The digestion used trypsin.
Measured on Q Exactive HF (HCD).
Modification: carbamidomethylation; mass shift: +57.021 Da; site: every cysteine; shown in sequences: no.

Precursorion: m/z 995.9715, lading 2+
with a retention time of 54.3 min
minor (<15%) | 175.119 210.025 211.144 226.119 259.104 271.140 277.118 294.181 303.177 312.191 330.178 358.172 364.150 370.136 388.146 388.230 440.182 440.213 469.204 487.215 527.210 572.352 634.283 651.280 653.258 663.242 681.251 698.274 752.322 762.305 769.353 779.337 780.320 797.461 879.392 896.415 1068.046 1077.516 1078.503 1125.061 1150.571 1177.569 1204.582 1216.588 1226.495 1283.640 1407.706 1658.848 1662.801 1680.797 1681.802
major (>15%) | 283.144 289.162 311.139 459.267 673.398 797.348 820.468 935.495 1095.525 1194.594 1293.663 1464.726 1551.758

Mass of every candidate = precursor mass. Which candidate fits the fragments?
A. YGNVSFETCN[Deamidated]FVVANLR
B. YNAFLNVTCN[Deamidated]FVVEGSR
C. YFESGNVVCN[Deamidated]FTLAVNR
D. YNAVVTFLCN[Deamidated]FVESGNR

Candidate C. For the b and y ions, the match counts are 4 for A, 1 for B, 21 for C and 2 for D.

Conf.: high
Peak annotations: 175.119 [y1]; 259.104 [internal SGN]; 271.140 [internal GNV]; 277.118 [internal FE]; 283.144 [a2]; 289.162 [y2]; 311.139 [b2]; 358.172 [internal SGNV]; 364.150 [internal FES]; 388.146 [internal ESGN]; 388.230 [y3]; 440.182 [b3]; 459.267 [y4]; 527.210 [b4]; 572.352 [y5]; 673.398 [y6]; 681.251 [b6-NH3]; 698.274 [b6]; 769.353 [a7]; 779.337 [b7-H2O]; 780.320 [b7-NH3]; 797.348 [b7]; 820.468 [y7]; 879.392 [b8-NH3]; 896.415 [b8]; 935.495 [y8]; 1077.516 [y9-H2O]; 1078.503 [y9-NH3]; 1095.525 [y9]; 1177.569 [y10-NH3]; 1194.594 [y10]; 1293.663 [y11]; 1407.706 [y12]; 1464.726 [y13]; 1551.758 [y14]; 1662.801 [y15-H2O]; 1680.797 [y15]; 1681.802 [y15 isotope]